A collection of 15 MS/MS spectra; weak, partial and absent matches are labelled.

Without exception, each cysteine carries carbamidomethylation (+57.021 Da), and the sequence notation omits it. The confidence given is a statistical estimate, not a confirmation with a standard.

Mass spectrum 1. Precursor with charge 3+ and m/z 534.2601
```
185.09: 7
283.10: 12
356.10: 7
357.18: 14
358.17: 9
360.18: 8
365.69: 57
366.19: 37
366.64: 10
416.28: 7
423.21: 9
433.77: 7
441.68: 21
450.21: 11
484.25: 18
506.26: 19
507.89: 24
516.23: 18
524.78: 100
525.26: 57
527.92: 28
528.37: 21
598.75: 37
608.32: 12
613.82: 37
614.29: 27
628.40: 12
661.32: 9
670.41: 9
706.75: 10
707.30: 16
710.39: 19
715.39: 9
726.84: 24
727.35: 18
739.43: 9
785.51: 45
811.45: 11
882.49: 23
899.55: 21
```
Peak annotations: y(6) = 628.40; y(7) = 715.39; b(7) = 739.43; b(10)^2 = 516.23; b(12)^2 = 608.32; prec-18^3 = 528.37
First choice: SHGNLMVFSGNANPR (0.90)
Precursor mass error: +0.5 ppm
Explained intensity: 10%
Source protein: Ribose-phosphate pyrophosphokinase (prs, A0A1E7YJR3)
Residues: 2-16
Species: Acidithiobacillus caldus

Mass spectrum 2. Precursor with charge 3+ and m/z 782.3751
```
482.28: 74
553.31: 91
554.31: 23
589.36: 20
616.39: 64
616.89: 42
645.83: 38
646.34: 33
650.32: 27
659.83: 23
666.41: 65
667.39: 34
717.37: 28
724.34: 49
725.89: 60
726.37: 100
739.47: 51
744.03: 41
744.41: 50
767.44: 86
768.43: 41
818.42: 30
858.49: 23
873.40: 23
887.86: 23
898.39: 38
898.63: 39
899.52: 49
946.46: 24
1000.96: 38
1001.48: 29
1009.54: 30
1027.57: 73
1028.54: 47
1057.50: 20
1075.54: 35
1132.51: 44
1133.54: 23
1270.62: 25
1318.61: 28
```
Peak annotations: y(4) = 482.28; y(5) = 553.31; y(6) = 666.41; y(7) = 767.44; y(8) = 898.63; y(9) = 1027.57; y(11) = 1270.62; y(20)^3 = 744.41; b(6) = 650.32; b(8) = 818.42; b(9) = 946.46; b(10) = 1075.54; b(11) = 1132.51; b(12) = 1318.61; b(12)^2 = 659.83; b(13)^2 = 724.34; b(18)^2 = 1000.96; y(9)-18 = 1009.54; b(16)-18^2 = 887.86; b(19)^2 or b(10)-18 = 1057.50; y(5) 13C = 554.31; y(6) 13C = 667.39; y(7) 13C = 768.43; y(9) 13C = 1028.54; b(11) 13C = 1133.54
First choice: DSYRAGPAQEGWEMTLAHLGR (0.99)
Precursor mass error: +0.7 ppm
Explained intensity: 62%
Source protein: Carboxymethylenebutenolidase (BAE27_15515, Q0PL53)
Residues: 216-236
Species: Acidithiobacillus caldus

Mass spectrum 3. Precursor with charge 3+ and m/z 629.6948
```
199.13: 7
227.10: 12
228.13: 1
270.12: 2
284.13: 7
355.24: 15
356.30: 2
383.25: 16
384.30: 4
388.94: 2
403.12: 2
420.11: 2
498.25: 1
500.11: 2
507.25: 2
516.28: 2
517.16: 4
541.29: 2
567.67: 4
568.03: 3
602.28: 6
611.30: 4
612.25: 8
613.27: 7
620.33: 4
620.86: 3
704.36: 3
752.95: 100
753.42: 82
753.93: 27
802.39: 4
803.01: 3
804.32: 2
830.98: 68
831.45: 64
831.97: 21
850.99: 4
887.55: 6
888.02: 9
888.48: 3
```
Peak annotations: y(4) = 516.28; y(13)^2 = 752.95; y(14)^2 = 802.39; y(15)^2 = 830.98; y(16)^2 = 887.55; b(2) = 227.10; b(3) = 284.13; b(4) = 383.25; a(2) = 199.13; a(4) = 355.24
First choice: ILGVPLEVVHDAQDLLR (0.90)
Precursor mass error: +0.0 ppm
Explained intensity: 46%

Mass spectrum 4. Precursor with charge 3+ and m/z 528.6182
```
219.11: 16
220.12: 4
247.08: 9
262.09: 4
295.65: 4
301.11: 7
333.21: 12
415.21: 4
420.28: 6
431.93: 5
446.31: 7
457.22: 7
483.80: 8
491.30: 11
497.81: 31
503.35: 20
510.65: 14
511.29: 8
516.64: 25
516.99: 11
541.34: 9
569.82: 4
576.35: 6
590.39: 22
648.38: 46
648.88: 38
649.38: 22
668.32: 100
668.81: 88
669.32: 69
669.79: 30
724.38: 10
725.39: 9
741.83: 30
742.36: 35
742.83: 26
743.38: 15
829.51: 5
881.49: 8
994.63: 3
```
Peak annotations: y(2) = 262.09; y(3) = 333.21; y(4) = 446.31; y(5) = 503.35; y(6) = 590.39; y(6)^2 = 295.65; b(8) = 881.49; b(9) = 994.63; b(9)^2 = 497.81; b(10)^2 = 541.34; b(11)^2 = 569.82
First choice: ATTDHLEILSGLASR (0.90)
Precursor mass error: +0.8 ppm
Explained intensity: 16%

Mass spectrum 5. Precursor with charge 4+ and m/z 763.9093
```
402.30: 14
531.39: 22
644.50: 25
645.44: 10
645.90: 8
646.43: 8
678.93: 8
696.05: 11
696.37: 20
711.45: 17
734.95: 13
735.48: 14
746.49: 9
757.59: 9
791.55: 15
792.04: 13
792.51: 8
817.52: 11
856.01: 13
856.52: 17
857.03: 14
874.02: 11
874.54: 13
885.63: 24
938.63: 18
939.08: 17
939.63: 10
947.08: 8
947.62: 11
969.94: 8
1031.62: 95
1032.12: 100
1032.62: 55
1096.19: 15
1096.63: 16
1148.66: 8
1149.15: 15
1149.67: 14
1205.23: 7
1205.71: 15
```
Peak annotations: y(4) = 402.30; y(5) = 531.39; y(6) = 644.50; y(7) = 757.59; y(9) = 885.63; b(14)^2 = 734.95; b(15)^2 = 791.55; b(16)^2 = 856.01; b(22)^2 = 1148.66; b(23)^2 = 1205.23; b(18)-18^2 = 947.08; y(6) 13C = 645.44
First choice: AVVEQEQSAERGALLESIQEGAILEGVVK (0.90)
Precursor mass error: -0.2 ppm
Explained intensity: 23%
Source protein: 30S ribosomal protein S1 (BAE27_06585, A0A1E7YN56)
Residues: 181-209
Species: Acidithiobacillus caldus

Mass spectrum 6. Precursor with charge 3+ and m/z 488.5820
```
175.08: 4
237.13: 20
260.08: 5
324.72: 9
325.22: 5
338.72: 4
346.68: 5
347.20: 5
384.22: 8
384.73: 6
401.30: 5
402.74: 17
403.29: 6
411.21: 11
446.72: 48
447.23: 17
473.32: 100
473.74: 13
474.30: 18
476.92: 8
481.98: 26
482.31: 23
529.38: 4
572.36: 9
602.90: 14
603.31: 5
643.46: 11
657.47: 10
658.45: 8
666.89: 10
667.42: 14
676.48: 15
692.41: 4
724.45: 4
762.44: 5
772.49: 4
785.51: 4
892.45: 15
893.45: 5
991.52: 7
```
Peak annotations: y(5) = 473.32; y(5)^2 = 237.13; y(6) = 572.36; y(7) = 643.46; y(8) = 772.49; y(11)^2 = 602.90; y(12)^2 = 666.89; b(2) = 260.08; b(5) = 692.41; b(5)^2 = 346.68; b(6)^2 = 411.21; b(7) = 892.45; b(7)^2 = 446.72; b(8) = 991.52; b(7) 13C = 893.45
First choice: MQRFEEAVPATGK (0.99)
Precursor mass error: +0.2 ppm
Explained intensity: 52%

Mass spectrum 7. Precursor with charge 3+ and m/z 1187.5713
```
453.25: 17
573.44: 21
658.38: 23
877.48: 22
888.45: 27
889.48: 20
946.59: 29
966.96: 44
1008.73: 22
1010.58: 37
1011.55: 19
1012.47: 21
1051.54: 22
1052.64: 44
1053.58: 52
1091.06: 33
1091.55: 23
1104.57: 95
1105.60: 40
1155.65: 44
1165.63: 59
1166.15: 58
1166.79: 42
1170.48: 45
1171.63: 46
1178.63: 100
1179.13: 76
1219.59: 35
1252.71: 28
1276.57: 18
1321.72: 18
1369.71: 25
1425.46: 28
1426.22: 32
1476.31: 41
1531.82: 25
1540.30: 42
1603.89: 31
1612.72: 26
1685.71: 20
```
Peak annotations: y(3) = 453.25; y(7) = 946.59; y(9) = 1104.57; y(13) = 1531.82; y(18)^2 = 1012.47; y(20)^2 = 1091.06; y(26)^2 = 1425.46; y(29)^2 = 1603.89; b(12) = 1252.71; b(31)^2 = 1612.72; y(9) 13C = 1105.60
First choice: APVSQQTNANLQQGTSTTTTQEVAGTGHWIDYR (0.90)
Precursor mass error: -0.2 ppm
Explained intensity: 26%
Source protein: Conjugal transfer protein TraT (BAE27_11860, A0A1E7YWM8)
Residues: 183-215
Species: Acidithiobacillus caldus

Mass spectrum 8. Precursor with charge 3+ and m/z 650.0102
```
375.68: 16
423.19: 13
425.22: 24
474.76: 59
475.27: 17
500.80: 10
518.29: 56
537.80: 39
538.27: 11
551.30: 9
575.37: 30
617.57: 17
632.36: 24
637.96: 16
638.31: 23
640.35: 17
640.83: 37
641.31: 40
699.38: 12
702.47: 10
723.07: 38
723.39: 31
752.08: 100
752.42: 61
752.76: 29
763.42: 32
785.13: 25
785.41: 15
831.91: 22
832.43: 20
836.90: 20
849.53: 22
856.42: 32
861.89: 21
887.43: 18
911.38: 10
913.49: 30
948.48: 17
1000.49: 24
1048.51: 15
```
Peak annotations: y(3) = 423.19; y(4) = 551.30; y(7) = 856.42; y(8) = 913.49; y(9) = 1000.49; y(9)^2 = 500.80; b(7)^2 = 375.68; b(8) = 849.53; b(8)^2 = 425.22; b(9) = 948.48; b(9)^2 = 474.76; b(10)^2 = 518.29; b(12)^2 = 575.37; b(14)^2 = 699.38; b(15)^2 = 763.42; b(16)^2 = 836.90; b(8)-17 = 832.43; b(11)-18^2 = 537.80; b(17)^2 or y(17)-18^2 = 887.43
First choice: RHGVQTAVVSGGFTQFTR (0.99)
Precursor mass error: +0.7 ppm
Explained intensity: 45%
Source protein: Phosphoserine phosphatase (BAE27_05675, A0A1E7YNY2)
Residues: 247-264
Species: Acidithiobacillus caldus

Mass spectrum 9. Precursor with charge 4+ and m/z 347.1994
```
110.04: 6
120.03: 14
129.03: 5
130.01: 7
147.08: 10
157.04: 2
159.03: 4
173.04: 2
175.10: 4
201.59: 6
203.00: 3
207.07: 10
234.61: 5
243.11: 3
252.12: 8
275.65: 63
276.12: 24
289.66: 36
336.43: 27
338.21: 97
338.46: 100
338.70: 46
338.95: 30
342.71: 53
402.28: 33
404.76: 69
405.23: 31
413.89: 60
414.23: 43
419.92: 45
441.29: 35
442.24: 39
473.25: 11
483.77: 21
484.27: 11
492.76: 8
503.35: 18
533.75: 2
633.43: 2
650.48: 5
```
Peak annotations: y(1) = 147.08; y(3) = 402.28; y(3)^2 = 201.59; y(4) = 503.35; y(4)^2 = 252.12; y(5) = 650.48; y(7)^2 = 404.76; y(8)^2 = 473.25; b(4) = 441.29; b(5)^2 = 289.66; b(8)^2 = 442.24; b(9)^2 = 492.76; b(11)^3 = 414.23; y(1)-18 = 129.03; y(1)-17 = 130.01; y(5)-17 = 633.43; b(9)-18^2 = 483.77; a(2) = 243.11; prec-18^4 = 342.71; imm(H) = 110.04; imm(F) = 120.03
First choice: NRGLHSAFTVRK (0.99)
Precursor mass error: -0.2 ppm
Explained intensity: 43%
Source protein: Large ribosomal subunit protein bL19 (rplS, A0A1E7YRQ8)
Residues: 51-62
Species: Acidithiobacillus caldus

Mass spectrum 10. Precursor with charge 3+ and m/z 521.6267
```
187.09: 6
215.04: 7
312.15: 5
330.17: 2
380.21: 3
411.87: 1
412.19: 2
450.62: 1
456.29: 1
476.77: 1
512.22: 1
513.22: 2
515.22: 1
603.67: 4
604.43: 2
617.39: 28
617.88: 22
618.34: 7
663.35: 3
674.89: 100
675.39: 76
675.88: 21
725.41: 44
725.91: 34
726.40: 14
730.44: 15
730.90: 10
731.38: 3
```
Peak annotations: y(13)^2 = 674.89; y(14)^2 = 725.41; b(2) = 215.04; b(3) = 330.17; a(2) = 187.09; y(12)^2 or b(13)-18^2 = 617.39
First choice: ITDPALVAAAQLSHR (0.90)
Precursor mass error: +0.4 ppm
Explained intensity: 45%
Source protein: Chaperone protein ClpB (clpB, A0A1E7YLA4)
Residues: 365-379
Species: Acidithiobacillus caldus

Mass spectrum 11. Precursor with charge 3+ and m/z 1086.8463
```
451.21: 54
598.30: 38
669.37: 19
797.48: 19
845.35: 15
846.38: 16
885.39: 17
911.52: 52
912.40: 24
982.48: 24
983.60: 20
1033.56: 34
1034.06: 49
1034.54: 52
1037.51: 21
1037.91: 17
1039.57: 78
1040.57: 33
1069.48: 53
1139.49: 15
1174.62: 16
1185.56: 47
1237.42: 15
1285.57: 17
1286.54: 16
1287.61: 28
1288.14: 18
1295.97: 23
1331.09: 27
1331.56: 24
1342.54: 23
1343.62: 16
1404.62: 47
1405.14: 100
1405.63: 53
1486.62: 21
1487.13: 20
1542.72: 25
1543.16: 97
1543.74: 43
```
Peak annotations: y(3) = 451.21; y(4) = 598.30; y(5) = 669.37; y(6) = 797.48; y(7) = 911.52; y(8) = 982.48; y(9) = 1039.57; y(11) = 1285.57; y(12) = 1342.54; y(18)^2 = 1037.51; b(8) = 846.38; b(11) = 1185.56; b(21)^2 = 1139.49; b(22)^2 = 1174.62; b(24)^2 = 1295.97; b(25)^2 = 1331.09; b(26)^2 = 1404.62; b(27)^2 = 1486.62; b(28)^2 = 1543.16; y(7) 13C = 912.40; y(9) 13C = 1040.57; y(11) 13C = 1286.54; y(12) 13C = 1343.62
First choice: MAAEEADKPLEPVVYCIGDMGANQAFYIR (0.90)
Precursor mass error: -0.8 ppm
Explained intensity: 56%

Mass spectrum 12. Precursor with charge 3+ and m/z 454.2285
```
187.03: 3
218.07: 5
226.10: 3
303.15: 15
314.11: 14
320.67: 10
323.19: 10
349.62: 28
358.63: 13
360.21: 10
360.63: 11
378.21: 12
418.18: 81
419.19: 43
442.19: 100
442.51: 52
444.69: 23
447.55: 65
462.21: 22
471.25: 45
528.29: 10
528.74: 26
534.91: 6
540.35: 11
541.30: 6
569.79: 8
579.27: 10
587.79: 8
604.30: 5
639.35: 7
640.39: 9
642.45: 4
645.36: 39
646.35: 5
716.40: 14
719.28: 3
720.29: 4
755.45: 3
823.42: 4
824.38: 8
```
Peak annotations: y(2) = 218.07; y(12)^2 = 587.79; b(2) = 187.03; b(10)-18^2 = 471.25; b(7)^2 or y(6)^2 = 323.19; b(8)-18^2 or y(7)-18^2 = 349.62; y(7)^2 or b(8)^2 = 358.63; y(7) or b(8) = 716.40
First choice: ADAAQSTANEALAK (0.90)
Precursor mass error: +0.5 ppm
Explained intensity: 17%
Source protein: Lipoprotein (BAE27_07900, A0A1E7YZ59)
Residues: 35-48
Species: Acidithiobacillus caldus

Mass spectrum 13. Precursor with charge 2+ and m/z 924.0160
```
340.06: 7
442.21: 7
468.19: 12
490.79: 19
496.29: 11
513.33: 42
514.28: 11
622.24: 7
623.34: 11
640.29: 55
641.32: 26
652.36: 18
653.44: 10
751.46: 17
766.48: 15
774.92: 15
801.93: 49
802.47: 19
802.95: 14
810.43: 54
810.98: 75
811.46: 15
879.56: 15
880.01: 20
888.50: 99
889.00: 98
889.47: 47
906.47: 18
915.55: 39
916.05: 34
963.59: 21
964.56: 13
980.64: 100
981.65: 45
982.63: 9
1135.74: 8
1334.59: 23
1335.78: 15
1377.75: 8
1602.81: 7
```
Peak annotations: y(5) = 513.33; y(9) = 980.64; y(9)^2 = 490.79; y(16)^2 = 810.43; b(14) = 1334.59; b(18)^2 = 879.56; y(5)-17 = 496.29; y(6)-17 = 652.36; y(7)-17 = 751.46; y(9)-17 = 963.59; y(11)-17 = 1135.74; y(13)-17 = 1377.75; y(16)-17 = 1602.81; b(17)^2 or y(16)-18^2 = 801.93; y(5) 13C = 514.28; y(6)-17 13C = 653.44; y(9)-17 13C = 964.56; y(9) 13C = 981.65; b(14) 13C = 1335.78
First choice: GAVPGANQGDVIVRPAVRA (0.90)
Precursor mass error: +0.1 ppm
Explained intensity: 43%
Source protein: Large ribosomal subunit protein uL3 (rplC, A0A1E7YTU7)
Residues: 192-210
Species: Acidithiobacillus caldus

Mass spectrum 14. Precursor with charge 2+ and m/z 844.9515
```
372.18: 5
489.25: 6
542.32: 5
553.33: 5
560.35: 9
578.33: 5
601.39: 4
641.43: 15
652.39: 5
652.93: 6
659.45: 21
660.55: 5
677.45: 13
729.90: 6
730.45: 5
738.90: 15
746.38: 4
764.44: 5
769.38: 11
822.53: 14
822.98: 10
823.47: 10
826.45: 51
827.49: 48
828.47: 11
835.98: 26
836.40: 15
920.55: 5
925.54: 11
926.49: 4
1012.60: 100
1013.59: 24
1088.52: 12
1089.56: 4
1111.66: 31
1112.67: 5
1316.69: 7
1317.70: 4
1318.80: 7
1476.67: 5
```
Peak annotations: y(9) = 1012.60; y(10) = 1111.66; b(5) = 578.33; b(6) = 677.45; y(7)-18 = 769.38; b(5)-18 = 560.35; b(6)-18 = 659.45; a(7) = 746.38; prec-18^2 = 835.98; b(6)-18 13C = 660.55; y(9) 13C = 1013.59; y(10) 13C = 1112.67
First choice: VYTTIVPQDQIAANR (0.60)

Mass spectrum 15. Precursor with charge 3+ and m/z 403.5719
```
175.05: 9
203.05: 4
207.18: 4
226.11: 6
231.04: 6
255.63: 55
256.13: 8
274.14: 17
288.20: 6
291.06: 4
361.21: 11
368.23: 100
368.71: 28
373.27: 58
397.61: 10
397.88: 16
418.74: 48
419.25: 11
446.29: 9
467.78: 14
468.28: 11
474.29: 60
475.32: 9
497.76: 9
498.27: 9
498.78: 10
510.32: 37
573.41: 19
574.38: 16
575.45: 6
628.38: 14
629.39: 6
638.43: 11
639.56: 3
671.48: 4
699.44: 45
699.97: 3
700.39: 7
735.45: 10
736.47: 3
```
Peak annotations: y(1) = 175.05; y(2) = 274.14; y(3) = 373.27; y(4) = 510.32; y(4)^2 = 255.63; y(5)^2 = 291.06; y(6) = 638.43; y(7) = 735.45; y(7)^2 = 368.23; b(3) = 361.21; b(4) = 474.29; b(6) = 628.38; b(7) = 699.44; b(8)^2 = 418.74; b(9)^2 = 468.28; a(4) = 446.29; prec-18^3 = 397.88; b(4) 13C = 475.32; b(6) 13C = 629.39; y(6) 13C = 639.56; y(7) 13C = 736.47
First choice: RFGIPGAHVVR (0.99)
Precursor mass error: +0.1 ppm
Explained intensity: 75%
Source protein: Pyrrolo-quinoline quinone repeat domain-containing protein (BAE27_10565, A0A1E7YL61)
Residues: 185-195
Species: Acidithiobacillus caldus

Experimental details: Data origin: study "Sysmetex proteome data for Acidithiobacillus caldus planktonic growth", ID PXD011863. Organism(s): Acidithiobacillus caldus. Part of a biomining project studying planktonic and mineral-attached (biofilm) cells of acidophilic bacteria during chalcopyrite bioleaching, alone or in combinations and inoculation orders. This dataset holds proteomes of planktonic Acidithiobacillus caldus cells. Digestion enzyme: trypsin. What were the spectra measured on? LTQ Orbitrap Elite. Fragment tolerance: 0.5 m/z.